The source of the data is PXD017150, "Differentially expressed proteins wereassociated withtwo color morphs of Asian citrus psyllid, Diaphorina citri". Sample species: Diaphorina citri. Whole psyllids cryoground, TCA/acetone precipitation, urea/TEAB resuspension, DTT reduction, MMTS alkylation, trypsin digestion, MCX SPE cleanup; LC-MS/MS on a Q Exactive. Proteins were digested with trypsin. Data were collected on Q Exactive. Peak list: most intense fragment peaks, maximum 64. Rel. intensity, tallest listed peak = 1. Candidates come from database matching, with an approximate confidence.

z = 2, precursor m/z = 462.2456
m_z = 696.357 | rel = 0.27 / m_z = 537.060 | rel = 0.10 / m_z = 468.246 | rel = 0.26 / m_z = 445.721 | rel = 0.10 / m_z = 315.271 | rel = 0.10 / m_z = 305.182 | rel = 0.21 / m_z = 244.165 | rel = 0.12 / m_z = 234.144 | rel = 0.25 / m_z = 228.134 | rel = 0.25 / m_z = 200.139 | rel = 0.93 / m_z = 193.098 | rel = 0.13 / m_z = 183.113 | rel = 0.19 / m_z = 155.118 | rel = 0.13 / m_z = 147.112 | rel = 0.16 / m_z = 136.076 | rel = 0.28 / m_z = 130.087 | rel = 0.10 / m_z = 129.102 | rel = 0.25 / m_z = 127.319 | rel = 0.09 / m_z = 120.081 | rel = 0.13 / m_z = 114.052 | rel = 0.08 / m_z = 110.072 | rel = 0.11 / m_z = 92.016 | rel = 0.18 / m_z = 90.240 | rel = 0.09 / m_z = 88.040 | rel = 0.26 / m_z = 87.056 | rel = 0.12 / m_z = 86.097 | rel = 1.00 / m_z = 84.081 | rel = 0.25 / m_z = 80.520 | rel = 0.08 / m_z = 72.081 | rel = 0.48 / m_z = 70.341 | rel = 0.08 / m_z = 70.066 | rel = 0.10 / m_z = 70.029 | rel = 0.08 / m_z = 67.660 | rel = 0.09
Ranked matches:
* NLLDYASK, probability 99%
PTMs: none | Formula: C41H66N10O14 | Precursor mass error: +0.7 ppm | Matched intensity: 65% | Backbone bonds with an ion: 5 of 7 | Measured neutral mass: 922.477 Da | Order taken from the database: N1-L2, L3-D4
Peak labels: y1 at 147.112, y2 at 234.144, y3 at 305.182, y4 at 468.246, y6 at 696.357, b2 at 228.134, y1-H2O at 129.102, y1-NH3 at 130.087, a1 at 87.056, a2 at 200.139, imm. K-NH3 at 84.081, imm. L/I at 86.097, imm. D at 88.040, imm. Y at 136.076